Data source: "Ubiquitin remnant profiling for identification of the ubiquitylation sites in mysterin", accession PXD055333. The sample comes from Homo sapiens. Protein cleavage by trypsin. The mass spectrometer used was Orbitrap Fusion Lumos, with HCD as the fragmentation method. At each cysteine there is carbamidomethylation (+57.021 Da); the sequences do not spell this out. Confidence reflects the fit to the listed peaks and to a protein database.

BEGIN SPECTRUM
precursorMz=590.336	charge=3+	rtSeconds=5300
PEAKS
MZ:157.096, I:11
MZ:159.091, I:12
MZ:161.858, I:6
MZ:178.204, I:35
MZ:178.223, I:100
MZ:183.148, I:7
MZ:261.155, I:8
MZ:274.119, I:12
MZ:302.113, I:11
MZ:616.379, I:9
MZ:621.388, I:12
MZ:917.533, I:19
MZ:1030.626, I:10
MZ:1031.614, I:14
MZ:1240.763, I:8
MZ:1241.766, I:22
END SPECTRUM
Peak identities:
- 157.096: b2
- 159.091: W immonium
- 261.155: y2
- 616.379: y4
- 917.533: y7
- 1030.626: y8
- 1240.763: y10
First choice: GVDWAPLLSTLK[+114.0429]INK
Assignment confidence: 90%
Molecular formula: C81H133N21O23
Theoretical neutral mass: 1767.9883 Da
Bonds covered: 6 of 14
Protein's organism: Homo sapiens